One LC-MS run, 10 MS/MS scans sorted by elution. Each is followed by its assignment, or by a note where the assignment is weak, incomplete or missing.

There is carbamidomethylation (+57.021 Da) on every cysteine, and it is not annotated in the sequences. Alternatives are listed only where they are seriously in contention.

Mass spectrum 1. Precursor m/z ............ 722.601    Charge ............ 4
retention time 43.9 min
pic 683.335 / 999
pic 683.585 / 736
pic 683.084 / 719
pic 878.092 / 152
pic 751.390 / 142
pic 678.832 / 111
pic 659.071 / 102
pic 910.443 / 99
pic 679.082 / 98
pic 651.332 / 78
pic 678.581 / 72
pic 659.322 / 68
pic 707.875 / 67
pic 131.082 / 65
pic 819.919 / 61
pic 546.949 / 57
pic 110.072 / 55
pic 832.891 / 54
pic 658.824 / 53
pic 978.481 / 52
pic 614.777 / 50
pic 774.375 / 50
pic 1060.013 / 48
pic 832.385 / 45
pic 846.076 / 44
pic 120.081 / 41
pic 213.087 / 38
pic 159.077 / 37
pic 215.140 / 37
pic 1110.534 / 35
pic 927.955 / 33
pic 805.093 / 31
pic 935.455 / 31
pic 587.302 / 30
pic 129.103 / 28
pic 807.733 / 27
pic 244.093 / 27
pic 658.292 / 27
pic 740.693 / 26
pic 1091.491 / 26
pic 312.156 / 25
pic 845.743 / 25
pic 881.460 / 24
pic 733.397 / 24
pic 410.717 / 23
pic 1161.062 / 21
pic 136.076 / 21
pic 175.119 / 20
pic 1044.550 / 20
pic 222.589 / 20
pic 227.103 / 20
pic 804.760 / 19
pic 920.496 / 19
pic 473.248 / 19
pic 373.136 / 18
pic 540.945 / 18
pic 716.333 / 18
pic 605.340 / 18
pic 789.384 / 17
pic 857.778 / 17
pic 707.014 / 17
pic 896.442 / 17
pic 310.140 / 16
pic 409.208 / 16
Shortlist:
#1 SAPPDVTTYTSEHSIQVERPQGSTGSR (firm)
PTMs: none
Elemental formula: C120H191N37O46
Monoisotopic mass: 2886.3744 Da
Organism: Homo sapiens
Fragment ions:
  175.119 y1
  789.384 y8
  473.248 y9²⁺
  587.302 y11²⁺
  651.332 y12²⁺
  707.875 y13²⁺
  751.390 y14²⁺
  819.919 y15²⁺
  546.949 y15³⁺
  927.955 y17²⁺
  978.481 y18²⁺
  1060.013 y19²⁺
  707.014 y19³⁺
  1110.534 y20²⁺
  740.693 y20³⁺
  1161.062 y21²⁺
  774.375 y21³⁺
  845.743 y23³⁺
  878.092 y24³⁺
  658.824 y24⁴⁺
  910.443 y25³⁺
  683.084 y25⁴⁺
  159.077 b2
  131.082 a2
  310.140 internal PPD
  312.156 internal PDV
  409.208 internal PPDV
  110.072 imm. H
  136.076 imm. Y
  659.071 y24⁴⁺ M+1
  659.322 y24⁴⁺ M+2
  683.335 y25⁴⁺ M+1
  683.585 y25⁴⁺ M+2
  846.076 y23³⁺ M+1
Apparently also in the isolation window: DQEKPYFSSFDSGASTNRK, charge 3, m/z 722.00; its peaks: b2 244.093, b3 373.136, y5 605.340, y7 733.397, y9 935.455

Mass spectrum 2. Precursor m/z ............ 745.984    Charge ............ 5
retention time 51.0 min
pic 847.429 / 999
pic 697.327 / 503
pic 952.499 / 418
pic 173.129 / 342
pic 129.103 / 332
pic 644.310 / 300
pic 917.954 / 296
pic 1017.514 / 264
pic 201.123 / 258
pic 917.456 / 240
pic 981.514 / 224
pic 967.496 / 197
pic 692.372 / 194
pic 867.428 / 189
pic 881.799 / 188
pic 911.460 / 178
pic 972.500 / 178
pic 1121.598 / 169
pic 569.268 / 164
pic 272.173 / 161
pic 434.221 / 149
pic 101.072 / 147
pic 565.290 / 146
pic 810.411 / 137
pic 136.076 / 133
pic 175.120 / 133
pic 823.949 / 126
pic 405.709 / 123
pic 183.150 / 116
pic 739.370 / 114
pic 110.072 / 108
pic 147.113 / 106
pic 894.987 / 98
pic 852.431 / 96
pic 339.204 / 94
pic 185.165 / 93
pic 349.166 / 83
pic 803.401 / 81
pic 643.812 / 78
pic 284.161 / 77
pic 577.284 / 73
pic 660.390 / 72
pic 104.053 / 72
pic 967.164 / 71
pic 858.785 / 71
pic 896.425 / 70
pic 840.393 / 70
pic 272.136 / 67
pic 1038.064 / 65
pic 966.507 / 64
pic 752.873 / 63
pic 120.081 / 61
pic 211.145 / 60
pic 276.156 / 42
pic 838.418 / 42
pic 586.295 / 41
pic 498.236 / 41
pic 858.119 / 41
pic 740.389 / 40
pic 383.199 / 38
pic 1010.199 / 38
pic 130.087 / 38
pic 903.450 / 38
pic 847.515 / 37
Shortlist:
#1 DRPEAQLGSQADSKPLQPLPNTAHSISDRLPEEK as its M+1 isotope (good)
PTMs: none
Elemental formula: C158H258N48O56
Monoisotopic mass: 3723.8816 Da
Organism: Homo sapiens
Fragment ions:
  147.113 y1
  276.156 y2
  952.499 y17²⁺
  1121.598 y20²⁺
  858.119 y23³⁺
  881.799 y24³⁺
  972.500 y27³⁺
  1010.199 y28³⁺
  272.136 b2
  498.236 b4
  569.268 b5
  697.327 b6
  349.166 b6²⁺
  810.411 b7
  405.709 b7²⁺
  867.428 b8
  434.221 b8²⁺
  577.284 b11²⁺
  847.429 b16²⁺
  565.290 b16³⁺
  911.460 b17²⁺
  129.103 y1-H2O
  130.087 y1-NH3
  838.418 b16-H2O²⁺
  173.129 internal SI-CO
  183.150 internal PL-CO
  201.123 internal SI
  211.145 internal PL
  339.204 internal PLQ
  101.072 imm. Q
  110.072 imm. H

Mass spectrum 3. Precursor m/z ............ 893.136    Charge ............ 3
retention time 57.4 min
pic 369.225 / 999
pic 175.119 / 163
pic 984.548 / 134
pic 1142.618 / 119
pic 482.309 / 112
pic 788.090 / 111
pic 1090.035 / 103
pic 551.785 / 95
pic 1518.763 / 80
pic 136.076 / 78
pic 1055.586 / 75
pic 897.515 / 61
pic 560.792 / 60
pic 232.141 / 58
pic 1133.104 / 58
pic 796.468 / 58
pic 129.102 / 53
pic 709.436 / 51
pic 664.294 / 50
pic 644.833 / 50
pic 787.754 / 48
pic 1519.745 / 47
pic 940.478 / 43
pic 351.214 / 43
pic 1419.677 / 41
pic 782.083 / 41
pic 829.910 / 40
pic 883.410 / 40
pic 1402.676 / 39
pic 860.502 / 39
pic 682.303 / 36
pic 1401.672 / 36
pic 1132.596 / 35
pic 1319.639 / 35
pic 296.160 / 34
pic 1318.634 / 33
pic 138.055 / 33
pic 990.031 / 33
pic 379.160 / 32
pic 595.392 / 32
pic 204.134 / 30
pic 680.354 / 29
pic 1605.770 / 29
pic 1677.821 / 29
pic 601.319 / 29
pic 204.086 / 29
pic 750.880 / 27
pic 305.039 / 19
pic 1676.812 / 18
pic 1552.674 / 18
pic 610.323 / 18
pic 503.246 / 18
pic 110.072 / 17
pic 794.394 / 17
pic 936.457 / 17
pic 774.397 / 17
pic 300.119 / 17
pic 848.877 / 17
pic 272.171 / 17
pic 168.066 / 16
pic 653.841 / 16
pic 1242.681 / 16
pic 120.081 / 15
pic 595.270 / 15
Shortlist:
#1 [+43.0058]-VSSPPTSPRPGSAATVSASTSNIIPPR (firm)
PTMs: carbamylation on the N-terminus
Elemental formula: C113H189N35O40
Monoisotopic mass: 2676.3831 Da
Organism: Homo sapiens
Fragment ions:
  175.119 y1
  272.171 y2
  369.225 y3
  482.309 y4
  595.392 y5
  709.436 y6
  796.468 y7
  897.515 y8
  984.548 y9
  1055.586 y10
  1142.618 y11
  990.031 y20²⁺
  1132.596 y23²⁺
  787.754 y24³⁺
  351.214 y3-H2O
  1318.634 b14-NH3
  1419.677 b15-NH3
  1518.763 b16-NH3
  1676.812 b18-NH3
  1090.035 b23-NH3²⁺
  296.160 internal PPT
  788.090 y24³⁺ M+1
  1133.104 y23²⁺ M+1
  1319.639 b14-NH3 M+1
  1677.821 b18-NH3 M+1

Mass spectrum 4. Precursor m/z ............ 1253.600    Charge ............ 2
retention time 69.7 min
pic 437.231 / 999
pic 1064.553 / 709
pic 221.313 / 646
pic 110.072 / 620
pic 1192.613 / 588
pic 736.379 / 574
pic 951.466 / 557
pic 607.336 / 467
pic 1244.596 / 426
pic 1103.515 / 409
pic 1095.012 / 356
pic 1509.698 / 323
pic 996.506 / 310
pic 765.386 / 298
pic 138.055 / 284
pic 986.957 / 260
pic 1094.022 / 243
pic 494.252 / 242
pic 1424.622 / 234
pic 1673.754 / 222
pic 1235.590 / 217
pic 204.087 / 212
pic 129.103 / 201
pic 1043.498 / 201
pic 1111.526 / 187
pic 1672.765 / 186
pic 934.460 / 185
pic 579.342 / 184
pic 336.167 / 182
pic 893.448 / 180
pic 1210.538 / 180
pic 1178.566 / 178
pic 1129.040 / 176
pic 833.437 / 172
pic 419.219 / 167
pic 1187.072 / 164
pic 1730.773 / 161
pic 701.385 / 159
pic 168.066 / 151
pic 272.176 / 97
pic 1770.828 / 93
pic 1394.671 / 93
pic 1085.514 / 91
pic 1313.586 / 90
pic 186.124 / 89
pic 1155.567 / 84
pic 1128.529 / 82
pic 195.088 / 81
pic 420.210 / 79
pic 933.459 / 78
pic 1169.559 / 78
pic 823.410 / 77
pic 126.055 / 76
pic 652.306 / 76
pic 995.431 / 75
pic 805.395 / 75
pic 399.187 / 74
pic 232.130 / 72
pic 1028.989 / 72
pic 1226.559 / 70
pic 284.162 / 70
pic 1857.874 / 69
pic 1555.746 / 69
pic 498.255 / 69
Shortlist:
#1 WLHGLESQIQSDDYGKDLTSVN as its M+1 isotope (good)
PTMs: none
Elemental formula: C109H165N29O39
Monoisotopic mass: 2504.1819 Da
Organism: Homo sapiens
Fragment ions:
  232.130 y2
  420.210 y4
  833.437 y8
  996.506 y9
  1111.526 y10
  1226.559 y11
  1313.586 y12
  1103.515 y20²⁺
  437.231 b3
  494.252 b4
  607.336 b5
  736.379 b6
  823.410 b7
  951.466 b8
  1064.553 b9
  1192.613 b10
  1394.671 b12
  1509.698 b13
  1672.765 b14
  1857.874 b16
  986.957 b17²⁺
  1043.498 b18²⁺
  1094.022 b19²⁺
  1187.072 b21²⁺
  1424.622 y13-NH3
  1095.012 y20-NH3²⁺
  419.219 b3-H2O
  805.395 b7-H2O
  933.459 b8-H2O
  1085.514 b19-NH3²⁺
  1128.529 b20-H2O²⁺
  1178.566 b21-NH3²⁺
  272.176 a2
  579.342 a5
  1244.596 parent-NH3²⁺
  186.124 internal GK
  195.088 internal HG
  110.072 imm. H
  934.460 b8-H2O M+1
  1129.040 b20-H2O²⁺ M+1
  1673.754 b14 M+1

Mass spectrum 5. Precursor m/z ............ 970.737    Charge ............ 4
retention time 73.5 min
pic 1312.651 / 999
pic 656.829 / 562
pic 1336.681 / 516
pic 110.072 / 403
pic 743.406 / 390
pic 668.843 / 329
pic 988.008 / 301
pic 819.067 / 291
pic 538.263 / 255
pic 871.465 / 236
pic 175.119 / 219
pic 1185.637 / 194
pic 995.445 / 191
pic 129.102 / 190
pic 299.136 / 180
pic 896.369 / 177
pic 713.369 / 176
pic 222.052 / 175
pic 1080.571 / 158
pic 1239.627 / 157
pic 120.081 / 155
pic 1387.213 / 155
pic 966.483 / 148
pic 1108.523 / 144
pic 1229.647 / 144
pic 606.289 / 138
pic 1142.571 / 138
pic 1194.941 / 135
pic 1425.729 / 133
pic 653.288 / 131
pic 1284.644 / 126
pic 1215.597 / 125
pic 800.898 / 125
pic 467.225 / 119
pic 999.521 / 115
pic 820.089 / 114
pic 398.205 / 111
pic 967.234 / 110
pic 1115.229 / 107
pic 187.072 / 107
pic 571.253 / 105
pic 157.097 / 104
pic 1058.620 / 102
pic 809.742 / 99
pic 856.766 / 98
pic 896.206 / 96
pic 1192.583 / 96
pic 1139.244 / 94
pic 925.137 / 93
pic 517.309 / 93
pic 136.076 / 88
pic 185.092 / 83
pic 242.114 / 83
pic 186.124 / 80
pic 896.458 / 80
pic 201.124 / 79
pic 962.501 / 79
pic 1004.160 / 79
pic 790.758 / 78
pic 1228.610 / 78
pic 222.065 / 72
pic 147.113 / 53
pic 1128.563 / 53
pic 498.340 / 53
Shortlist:
#1 PSGGPAADQDVLGEESPLGKPAMLHLPSEQGAPETLQR (firm)
PTMs: none
Elemental formula: C166H267N47O58S
Monoisotopic mass: 3878.9109 Da
Organism: Homo sapiens
Fragment ions:
  175.119 y1
  517.309 y4
  743.406 y6
  871.465 y8
  999.521 y9
  1128.563 y10
  1215.597 y11
  1312.651 y12
  656.829 y12²⁺
  1425.729 y13
  713.369 y13²⁺
  988.008 y18²⁺
  1080.571 y20²⁺
  1185.637 y22²⁺
  790.758 y22³⁺
  962.501 y27³⁺
  185.092 b2
  242.114 b3
  299.136 b4
  467.225 b6
  538.263 b7
  653.288 b8
  896.369 b10
  995.445 b11
  1108.523 b12
  819.067 b25³⁺
  1284.644 b26²⁺
  856.766 b26³⁺
  157.097 a2
  966.483 parent-NH3⁴⁺
  186.124 internal GK
  187.072 internal AD
  110.072 imm. H

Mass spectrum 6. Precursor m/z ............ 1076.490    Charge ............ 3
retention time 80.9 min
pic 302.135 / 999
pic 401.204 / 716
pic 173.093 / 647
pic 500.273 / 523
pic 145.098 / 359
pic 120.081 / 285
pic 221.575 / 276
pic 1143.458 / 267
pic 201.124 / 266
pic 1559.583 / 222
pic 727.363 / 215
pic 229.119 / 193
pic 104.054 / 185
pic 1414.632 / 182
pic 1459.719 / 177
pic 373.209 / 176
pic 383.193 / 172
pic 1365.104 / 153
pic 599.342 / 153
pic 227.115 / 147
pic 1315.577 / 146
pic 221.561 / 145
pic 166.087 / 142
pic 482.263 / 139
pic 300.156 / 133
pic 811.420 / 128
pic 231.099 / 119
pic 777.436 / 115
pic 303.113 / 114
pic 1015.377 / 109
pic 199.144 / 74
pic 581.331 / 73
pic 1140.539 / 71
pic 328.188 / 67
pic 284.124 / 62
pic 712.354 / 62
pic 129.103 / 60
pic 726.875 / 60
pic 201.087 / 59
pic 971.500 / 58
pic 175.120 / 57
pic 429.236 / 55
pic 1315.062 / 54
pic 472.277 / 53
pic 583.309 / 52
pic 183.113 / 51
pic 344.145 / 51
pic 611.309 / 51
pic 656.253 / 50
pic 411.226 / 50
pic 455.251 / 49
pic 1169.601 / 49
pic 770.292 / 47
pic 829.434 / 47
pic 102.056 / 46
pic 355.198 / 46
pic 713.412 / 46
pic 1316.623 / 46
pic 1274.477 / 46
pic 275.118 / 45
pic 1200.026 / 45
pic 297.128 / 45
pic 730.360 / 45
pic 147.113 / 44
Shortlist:
#1 TAEVVVTEIPKEEKDPGMGAMGGMGGGMGGGMF (good)
PTMs: none
Elemental formula: C135H219N35O46S5
Monoisotopic mass: 3226.4477 Da
Organism: Homo sapiens
Fragment ions:
  166.087 y1
  297.128 y2
  656.253 y7
  770.292 y9
  1015.377 y12
  1274.477 y15
  1559.583 y18
  1200.026 y25²⁺
  1315.062 y27²⁺
  173.093 b2
  302.135 b3
  401.204 b4
  500.273 b5
  599.342 b6
  829.434 b8
  777.436 b14²⁺
  284.124 b3-H2O
  383.193 b4-H2O
  482.263 b5-H2O
  581.331 b6-H2O
  811.420 b8-H2O
  145.098 a2
  373.209 a4
  472.277 a5
  183.113 internal VT-H2O
  199.144 internal VV
  201.087 internal AE
  201.124 internal VT
  229.119 internal EV
  231.099 internal TE
  300.156 internal AEV
  303.113 internal GGMG
  328.188 internal EVV
  355.198 internal PKE
  429.236 internal VVTE
  727.363 internal PKEEKD
  102.056 imm. E
  104.054 imm. M
  120.081 imm. F

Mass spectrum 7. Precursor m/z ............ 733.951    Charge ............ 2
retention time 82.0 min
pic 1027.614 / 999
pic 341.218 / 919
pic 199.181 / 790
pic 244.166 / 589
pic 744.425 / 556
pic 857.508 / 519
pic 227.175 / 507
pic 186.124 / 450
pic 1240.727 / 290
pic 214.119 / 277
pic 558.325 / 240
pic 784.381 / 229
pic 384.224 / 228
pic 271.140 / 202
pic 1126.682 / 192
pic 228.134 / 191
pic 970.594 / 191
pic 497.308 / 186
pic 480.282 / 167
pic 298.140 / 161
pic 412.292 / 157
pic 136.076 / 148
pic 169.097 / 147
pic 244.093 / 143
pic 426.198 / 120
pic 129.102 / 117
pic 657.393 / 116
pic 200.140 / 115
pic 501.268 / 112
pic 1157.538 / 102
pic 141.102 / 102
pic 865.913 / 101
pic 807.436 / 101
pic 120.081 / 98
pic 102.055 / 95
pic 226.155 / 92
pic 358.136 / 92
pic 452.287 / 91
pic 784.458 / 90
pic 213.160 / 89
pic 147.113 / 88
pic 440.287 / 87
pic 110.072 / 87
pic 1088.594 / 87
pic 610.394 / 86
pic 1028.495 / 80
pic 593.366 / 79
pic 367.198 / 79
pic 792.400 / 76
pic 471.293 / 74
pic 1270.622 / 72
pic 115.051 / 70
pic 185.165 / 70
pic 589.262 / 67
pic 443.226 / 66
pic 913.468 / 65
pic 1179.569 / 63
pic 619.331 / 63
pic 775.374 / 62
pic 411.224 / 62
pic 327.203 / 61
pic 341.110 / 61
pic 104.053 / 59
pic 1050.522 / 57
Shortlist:
#1 LINVGLISVSNLPK (firm)
PTMs: none
Elemental formula: C67H119N17O19
Monoisotopic mass: 1465.8868 Da
Organism: Homo sapiens
Fragment ions:
  147.113 y1
  244.166 y2
  471.293 y4
  558.325 y5
  657.393 y6
  744.425 y7
  857.508 y8
  970.594 y9
  1027.614 y10
  1126.682 y11
  1240.727 y12
  227.175 b2
  341.218 b3
  440.287 b4
  497.308 b5
  610.394 b6
  129.102 y1-H2O
  226.155 y2-H2O
  480.282 b5-NH3
  593.366 b6-NH3
  199.181 a2
  412.292 a4
  186.124 internal NV-CO
  200.140 internal IN-CO
  214.119 internal NV
  228.134 internal IN
  271.140 internal NVG
  327.203 internal INV
  384.224 internal INVG
Apparently also in the isolation window: GGENIYPAELEDFFHTHPK, charge 3, m/z 734.35; its peaks: b2 115.051, b3 244.093, b4 358.136, y5 619.331, y7 913.468, y8 1028.495, y9 1157.538, y10 1270.622

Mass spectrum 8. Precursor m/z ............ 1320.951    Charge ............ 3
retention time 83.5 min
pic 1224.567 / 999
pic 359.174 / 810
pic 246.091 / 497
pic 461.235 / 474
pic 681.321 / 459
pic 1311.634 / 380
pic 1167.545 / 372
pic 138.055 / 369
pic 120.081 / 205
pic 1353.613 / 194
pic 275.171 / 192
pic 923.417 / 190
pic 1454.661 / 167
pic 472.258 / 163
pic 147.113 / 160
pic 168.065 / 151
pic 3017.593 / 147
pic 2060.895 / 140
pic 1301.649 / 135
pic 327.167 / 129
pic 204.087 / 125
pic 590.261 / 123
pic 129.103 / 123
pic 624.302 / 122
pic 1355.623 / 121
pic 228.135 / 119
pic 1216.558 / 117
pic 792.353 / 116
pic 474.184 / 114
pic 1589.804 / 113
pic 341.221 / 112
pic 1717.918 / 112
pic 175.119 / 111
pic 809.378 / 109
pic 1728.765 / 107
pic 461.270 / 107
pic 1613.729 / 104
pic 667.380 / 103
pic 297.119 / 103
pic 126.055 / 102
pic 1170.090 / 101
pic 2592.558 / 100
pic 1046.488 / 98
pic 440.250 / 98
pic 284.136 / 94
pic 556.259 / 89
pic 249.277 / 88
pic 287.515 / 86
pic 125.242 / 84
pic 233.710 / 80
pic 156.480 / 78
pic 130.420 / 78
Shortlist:
#1 MNLISQEETSTPTQLVQGGAFDGTTEGPFNQGYGEGAK as its M+1 isotope (good)
PTMs: none
Elemental formula: C169H259N45O63S
Monoisotopic mass: 3958.8167 Da
Organism: Homo sapiens
Fragment ions:
  147.113 y1
  275.171 y3
  461.235 y5
  624.302 y6
  681.321 y7
  809.378 y8
  923.417 y9
  1167.545 y11
  1224.567 y12
  1353.613 y13
  1454.661 y14
  246.091 b2
  359.174 b3
  472.258 b4
  1046.488 b9
  129.103 y1-H2O
  792.353 y8-NH3
  1216.558 b11-H2O
  228.135 internal NL
  327.167 internal PTQ
  341.221 internal NLI
  440.250 internal PTQL
  474.184 internal SQEE
  667.380 internal PTQLVQ
  120.081 imm. F

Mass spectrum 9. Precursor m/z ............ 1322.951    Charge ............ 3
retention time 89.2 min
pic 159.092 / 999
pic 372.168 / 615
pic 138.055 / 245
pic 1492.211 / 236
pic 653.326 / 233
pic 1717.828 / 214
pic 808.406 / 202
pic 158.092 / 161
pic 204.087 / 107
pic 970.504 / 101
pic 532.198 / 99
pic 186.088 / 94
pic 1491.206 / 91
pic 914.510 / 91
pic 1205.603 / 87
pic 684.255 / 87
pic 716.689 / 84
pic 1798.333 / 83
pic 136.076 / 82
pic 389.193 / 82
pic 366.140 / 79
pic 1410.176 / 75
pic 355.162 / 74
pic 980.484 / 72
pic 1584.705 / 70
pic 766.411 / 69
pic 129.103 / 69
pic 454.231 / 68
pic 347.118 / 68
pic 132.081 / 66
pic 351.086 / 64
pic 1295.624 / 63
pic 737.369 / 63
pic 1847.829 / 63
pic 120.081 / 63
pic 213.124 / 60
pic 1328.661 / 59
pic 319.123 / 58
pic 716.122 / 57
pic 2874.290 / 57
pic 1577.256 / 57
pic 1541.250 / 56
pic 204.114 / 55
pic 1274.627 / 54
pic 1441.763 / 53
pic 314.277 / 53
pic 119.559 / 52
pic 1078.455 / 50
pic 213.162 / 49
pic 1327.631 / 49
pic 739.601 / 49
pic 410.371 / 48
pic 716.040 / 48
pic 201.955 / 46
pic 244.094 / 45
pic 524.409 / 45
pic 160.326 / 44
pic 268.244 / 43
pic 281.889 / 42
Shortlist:
#1 NAWCPADAVYLDSEEERQEYVLTQQGFIYQGSAK as its M+1 isotope (good)
PTMs: only the fixed ones
Elemental formula: C175H257N45O59S
Monoisotopic mass: 3964.8214 Da
Organism: Homo sapiens
Fragment ions:
  653.326 y6
  766.411 y7
  970.504 y9
  1295.624 y22²⁺
  1491.206 y25²⁺
  1717.828 y30²⁺
  186.088 b2
  372.168 b3
  532.198 b4
  129.103 y1-H2O
  158.092 a2
  213.162 internal VL
  319.123 internal WC-CO
  347.118 internal WC
  355.162 internal PADA
  454.231 internal PADAV
  120.081 imm. F
  136.076 imm. Y
  159.092 imm. W

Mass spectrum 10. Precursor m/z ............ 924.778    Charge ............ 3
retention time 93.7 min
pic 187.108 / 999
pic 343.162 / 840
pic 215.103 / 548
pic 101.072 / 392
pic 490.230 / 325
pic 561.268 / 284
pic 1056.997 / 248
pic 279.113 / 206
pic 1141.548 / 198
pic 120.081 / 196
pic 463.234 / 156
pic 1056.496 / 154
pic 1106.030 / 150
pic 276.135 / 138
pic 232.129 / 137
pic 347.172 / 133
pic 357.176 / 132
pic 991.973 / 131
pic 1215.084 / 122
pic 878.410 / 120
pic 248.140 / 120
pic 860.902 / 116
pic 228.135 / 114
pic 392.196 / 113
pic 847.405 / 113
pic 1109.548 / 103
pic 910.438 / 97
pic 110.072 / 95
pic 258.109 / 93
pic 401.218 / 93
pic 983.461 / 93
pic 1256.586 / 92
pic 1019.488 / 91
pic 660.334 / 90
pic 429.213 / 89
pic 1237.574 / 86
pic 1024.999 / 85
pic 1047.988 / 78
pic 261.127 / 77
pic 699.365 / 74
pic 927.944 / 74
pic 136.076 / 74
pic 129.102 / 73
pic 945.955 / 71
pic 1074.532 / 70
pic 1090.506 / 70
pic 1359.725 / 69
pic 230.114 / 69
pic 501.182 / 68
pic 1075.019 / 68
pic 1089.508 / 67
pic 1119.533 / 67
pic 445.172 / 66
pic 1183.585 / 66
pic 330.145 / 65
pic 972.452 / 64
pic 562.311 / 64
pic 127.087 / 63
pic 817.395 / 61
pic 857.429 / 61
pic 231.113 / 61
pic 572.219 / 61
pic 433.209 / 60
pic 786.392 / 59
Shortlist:
#1 DVQFAVEQVLQEEHFDASHVALM[+15.9949]GG (tentative)
Fragment ions:
  1056.997 y19²⁺
  215.103 b2
  343.162 b3
  490.230 b4
  561.268 b5
  660.334 b6
  983.461 y18-H2O²⁺
  1047.988 y19-H2O²⁺
  187.108 a2
  228.135 internal VQ
  230.114 internal EQ-CO
  248.140 internal QF-CO
  258.109 internal EQ
  261.127 internal LM[+15.9949]
  276.135 internal QF
  347.172 internal QFA
  357.176 internal VEQ
  101.072 imm. Q
  110.072 imm. H
  120.081 imm. F

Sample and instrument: The analysed material came from Homo sapiens. Recorded for this sample: material: kidney tissue; method: LC-MS/MS, Q Exactive HF. Acquired with HCD fragmentation.